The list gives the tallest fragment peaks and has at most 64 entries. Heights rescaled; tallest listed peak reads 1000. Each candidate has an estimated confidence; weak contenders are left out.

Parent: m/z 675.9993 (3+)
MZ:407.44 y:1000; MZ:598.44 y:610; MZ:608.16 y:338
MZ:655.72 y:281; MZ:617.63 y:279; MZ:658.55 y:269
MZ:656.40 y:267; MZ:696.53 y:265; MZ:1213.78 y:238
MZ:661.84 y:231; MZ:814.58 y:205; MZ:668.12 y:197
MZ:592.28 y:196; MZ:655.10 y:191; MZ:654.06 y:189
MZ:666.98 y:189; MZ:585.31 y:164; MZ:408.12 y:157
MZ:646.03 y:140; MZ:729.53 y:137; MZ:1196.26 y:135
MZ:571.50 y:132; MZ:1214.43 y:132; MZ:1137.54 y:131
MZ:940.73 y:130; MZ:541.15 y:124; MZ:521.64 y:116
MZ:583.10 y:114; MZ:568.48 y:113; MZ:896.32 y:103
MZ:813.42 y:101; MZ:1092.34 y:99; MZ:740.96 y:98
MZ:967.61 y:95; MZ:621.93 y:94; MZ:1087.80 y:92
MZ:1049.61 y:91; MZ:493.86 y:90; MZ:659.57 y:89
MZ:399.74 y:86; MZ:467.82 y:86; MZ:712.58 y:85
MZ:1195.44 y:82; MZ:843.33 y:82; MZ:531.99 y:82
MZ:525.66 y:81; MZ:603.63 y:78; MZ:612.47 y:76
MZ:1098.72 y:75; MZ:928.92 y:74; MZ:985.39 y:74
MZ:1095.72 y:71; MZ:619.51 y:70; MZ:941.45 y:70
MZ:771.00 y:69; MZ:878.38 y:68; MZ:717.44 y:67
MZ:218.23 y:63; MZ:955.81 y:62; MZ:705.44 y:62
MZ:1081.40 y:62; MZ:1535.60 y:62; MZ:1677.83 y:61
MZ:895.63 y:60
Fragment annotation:
y2+ +AK: 218.23
y6+: 617.63
y8++ +PV: 407.44
y9+ +D: 928.92
b9++: 521.64
b10+ +G: 1098.72
b11+ +D: 1213.78
b13++ +PV: 705.44
b14++ +A: 740.96
b10-H2O++: 541.15
b11-H2O++: 598.44
b13-H2O++: 696.53
b16-H2O+: 1677.83
b17-H2O++: 896.32
b8+ or b18++: 940.73
Ranking:
* TPTSEFYNTGDPVAQSIAK: 90%
Modified residues: none; Molecular formula: C89H136N22O32; Calculated mass: 2024.9691 Da; Explained intensity: 35%; Bonds covered: 6 of 18; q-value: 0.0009; Protein: Uncharacterized protein (M408DRAFT_308414, A0A0C2WQJ8); Location: 488-506

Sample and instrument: Source organism: Serendipita vermifera MAFF 305830. Conditions of this sample: method: 2D LC-MS/MS, LTQ Orbitrap. The sample was digested using trypsin. Fragment masses are of low resolution, good to about 0.5 m/z.